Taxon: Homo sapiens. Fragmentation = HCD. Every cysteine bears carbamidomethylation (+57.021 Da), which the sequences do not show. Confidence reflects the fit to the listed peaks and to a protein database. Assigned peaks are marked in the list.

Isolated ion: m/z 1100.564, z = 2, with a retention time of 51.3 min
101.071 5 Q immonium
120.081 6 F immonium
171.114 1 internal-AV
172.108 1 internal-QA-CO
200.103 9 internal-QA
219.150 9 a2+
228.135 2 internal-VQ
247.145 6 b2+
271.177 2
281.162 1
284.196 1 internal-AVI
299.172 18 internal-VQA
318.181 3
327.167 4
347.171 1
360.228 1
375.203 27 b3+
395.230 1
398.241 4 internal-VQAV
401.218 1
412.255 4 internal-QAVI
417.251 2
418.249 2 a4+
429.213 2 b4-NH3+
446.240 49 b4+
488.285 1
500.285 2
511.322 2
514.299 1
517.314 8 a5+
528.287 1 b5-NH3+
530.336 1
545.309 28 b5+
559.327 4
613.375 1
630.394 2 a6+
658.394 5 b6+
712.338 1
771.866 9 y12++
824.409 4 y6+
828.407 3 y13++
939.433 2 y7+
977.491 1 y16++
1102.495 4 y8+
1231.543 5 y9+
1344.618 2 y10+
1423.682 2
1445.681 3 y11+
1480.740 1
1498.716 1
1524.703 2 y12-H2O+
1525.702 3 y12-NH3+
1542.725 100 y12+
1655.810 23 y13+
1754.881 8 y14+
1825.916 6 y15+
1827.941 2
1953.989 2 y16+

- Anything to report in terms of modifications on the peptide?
  Modifications to report: none.

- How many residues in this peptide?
  It has 18 residues.

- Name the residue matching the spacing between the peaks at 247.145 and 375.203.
  The difference is 128.058, which corresponds to glutamine (Q), residue mass 128.059.

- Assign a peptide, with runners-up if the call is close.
  #1 FVQAVIPTIEYDYTRHFT	99%